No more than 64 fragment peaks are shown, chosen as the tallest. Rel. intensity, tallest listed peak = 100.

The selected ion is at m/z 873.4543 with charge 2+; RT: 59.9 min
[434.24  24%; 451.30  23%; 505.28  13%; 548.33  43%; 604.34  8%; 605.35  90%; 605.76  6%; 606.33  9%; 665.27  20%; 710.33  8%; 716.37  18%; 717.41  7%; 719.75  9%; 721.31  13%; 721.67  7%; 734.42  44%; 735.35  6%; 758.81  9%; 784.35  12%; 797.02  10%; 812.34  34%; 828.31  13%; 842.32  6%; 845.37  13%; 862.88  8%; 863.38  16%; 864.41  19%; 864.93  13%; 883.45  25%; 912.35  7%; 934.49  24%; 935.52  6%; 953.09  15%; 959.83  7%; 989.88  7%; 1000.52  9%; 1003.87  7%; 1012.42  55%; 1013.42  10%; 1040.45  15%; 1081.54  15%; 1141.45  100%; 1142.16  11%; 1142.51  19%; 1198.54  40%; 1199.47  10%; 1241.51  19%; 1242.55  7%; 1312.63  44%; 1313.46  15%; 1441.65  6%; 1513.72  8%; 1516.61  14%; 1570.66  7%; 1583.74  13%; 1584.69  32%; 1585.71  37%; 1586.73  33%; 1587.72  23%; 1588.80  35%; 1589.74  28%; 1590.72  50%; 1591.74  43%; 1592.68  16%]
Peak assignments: y1 +K[TMTpro] (451.30) | y2 +P (548.33) | y3 +G (605.35) | y4 +E (734.42) | y5 +E (863.38) | y6 +A (934.49) | y7 +F (1081.54) | y8 +C[Carbamidomethyl] (1241.51) | y9 +A (1312.63) | b1 +[TMTpro]-E (434.24) | b2 +A (505.28) | b3 +C[Carbamidomethyl] (665.27) | b4 +F (812.34) | b5 +A (883.45) | b6 +E (1012.42) | b7 +E (1141.45) | b8 +G (1198.54) | y4-H2O (716.37) | y5-H2O (845.37) | a4 (784.35) | prec-H2O(2+) (864.41) | y4 iso1 (735.35) | y6 iso1 (935.52) | b6 iso1 (1013.42) | b8 iso1 (1199.47) | y8 iso1 (1242.55) | y9 iso1 (1313.46)
Proposed peptide: [TMTpro]-EAC[Carbamidomethyl]FAEEGPK[TMTpro]
Estimated confidence: high, 99%
Formula: C64[13C]14H122N14[15N]4O24S; Theoretical neutral mass: 1744.8951 Da; Error: -0.6 ppm; Bonds covered: 9 of 9; Precursor neutral mass: 1744.894 Da; Stretches of unproven order: none

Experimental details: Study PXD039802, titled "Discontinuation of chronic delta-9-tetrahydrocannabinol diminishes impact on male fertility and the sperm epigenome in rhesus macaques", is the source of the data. Sample source (organism): Macaca mulatta. The digest was prepared with trypsin. Data were collected on Orbitrap Fusion. Fragment m/z values are accurate only to about 0.5.